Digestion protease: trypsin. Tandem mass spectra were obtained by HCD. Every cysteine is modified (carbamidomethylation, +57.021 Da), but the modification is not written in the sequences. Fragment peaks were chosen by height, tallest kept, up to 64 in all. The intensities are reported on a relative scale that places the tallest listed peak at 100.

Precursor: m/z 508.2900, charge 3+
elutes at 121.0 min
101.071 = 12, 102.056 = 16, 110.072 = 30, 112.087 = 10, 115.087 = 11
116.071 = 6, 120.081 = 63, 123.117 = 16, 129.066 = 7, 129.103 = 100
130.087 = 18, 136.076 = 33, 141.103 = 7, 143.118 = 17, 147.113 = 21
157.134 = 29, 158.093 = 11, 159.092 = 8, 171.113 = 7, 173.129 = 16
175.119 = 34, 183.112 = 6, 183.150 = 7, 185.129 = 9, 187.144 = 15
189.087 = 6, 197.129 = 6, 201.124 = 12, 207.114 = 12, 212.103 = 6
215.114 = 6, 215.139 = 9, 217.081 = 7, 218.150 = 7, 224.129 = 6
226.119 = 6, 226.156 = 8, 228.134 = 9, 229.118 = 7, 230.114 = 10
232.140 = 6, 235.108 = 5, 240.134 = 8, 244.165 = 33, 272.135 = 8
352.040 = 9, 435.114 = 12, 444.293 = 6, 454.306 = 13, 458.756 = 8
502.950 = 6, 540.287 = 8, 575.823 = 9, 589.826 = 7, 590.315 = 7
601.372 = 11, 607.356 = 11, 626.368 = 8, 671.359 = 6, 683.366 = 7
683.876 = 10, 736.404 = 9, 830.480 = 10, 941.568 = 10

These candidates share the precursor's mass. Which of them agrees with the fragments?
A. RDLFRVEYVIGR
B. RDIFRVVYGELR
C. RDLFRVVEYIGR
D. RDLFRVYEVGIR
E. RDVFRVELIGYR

Option: A; peptide: RDLFRVEYVIGR. b and y ions with a match: 11 for A, 5 for B, 7 for C, 8 for D and 4 for E.

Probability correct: 99%
What each peak is:
y_1 175.12
y_2 232.14
y_4 444.29
y_5 607.36
y_6 736.40
y_10 2+ 626.37
y_11 2+ 683.88
b_2 272.14
b_7 2+ 458.76
b_8 2+ 540.29
b_9 2+ 589.83
y_1-NH3 158.09
y_2-NH3 215.11
b_5-NH3 671.36
immonium E 102.06
immonium R-NH3 112.09
immonium F 120.08
immonium Y 136.08